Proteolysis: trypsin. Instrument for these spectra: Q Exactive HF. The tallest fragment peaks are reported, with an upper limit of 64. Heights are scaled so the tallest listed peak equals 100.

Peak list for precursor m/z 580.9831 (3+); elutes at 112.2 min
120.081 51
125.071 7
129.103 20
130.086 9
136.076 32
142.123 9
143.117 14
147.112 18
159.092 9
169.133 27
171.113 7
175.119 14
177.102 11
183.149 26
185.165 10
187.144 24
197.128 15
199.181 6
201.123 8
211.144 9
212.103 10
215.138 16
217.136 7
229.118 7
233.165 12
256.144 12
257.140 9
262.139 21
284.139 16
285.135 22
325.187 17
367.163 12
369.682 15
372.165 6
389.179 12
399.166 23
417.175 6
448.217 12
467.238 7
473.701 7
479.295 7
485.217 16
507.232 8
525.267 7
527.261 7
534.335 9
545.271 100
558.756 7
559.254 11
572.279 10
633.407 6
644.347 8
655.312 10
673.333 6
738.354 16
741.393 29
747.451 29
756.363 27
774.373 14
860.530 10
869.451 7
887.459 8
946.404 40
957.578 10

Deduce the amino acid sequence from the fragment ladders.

At charge 3+, a precursor m/z of 580.9831 gives a neutral mass of 1739.927 Da.

y ions in order from the C-terminus, measured from water plus a proton (19.018):
y1 147.112: +128.094 = K
y2 262.139: +115.027 = D
y3 448.217: +186.078 = W
y4 545.271: +97.054 = P
y5 644.347: +99.076 = V
y6 741.393: +97.046 = P
From the last y ion to the whole peptide (MH+): 999.54 = an unresolved gap

b series, N-terminal end first, starting from the mass of a proton (1.007):
b2 285.135: +284.128 = a gap, perhaps F + H
b3 372.165: +87.030 = S
b5 572.279: +200.114 = a gap, perhaps L/I + S, or T + V
b6 673.333: +101.054 = T
b7 774.373: +101.040 = T
b8 887.459: +113.086 = L/I

Given the precursor mass, the b ion at 887.459 and the y ion at 741.393 break bonds that are 113.09 apart: L/I

What the steps support is [284.128 Da]S[200.114 Da]TTLLPVPWDK; they leave the rest open. L = Leu or Ile.

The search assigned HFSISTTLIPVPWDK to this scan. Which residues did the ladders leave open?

284.128 Da is HF, whose residues add up to 284.127.
200.114 Da is IS, whose residues add up to 200.116.
Total: 1739.925 Da calculated, 1739.927 Da from the precursor.

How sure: 99%
Annotation: 120.081 = imm F; 129.103 = y(1)-H2O; 130.086 = y(1)-NH3; 147.112 = y(1); 159.092 = imm W; 257.140 = a(2); 262.139 = y(2); 285.135 = b(2); 372.165 = b(3); 399.166 = internal PWD; 448.217 = y(3); 467.238 = b(4)-H2O; 527.261 = y(4)-H2O; 545.271 = y(4); 572.279 = b(5); 644.347 = y(5); 655.312 = b(6)-H2O; 673.333 = b(6); 741.393 = y(6); 756.363 = b(7)-H2O; 774.373 = b(7); 869.451 = b(8)-H2O; 887.459 = b(8)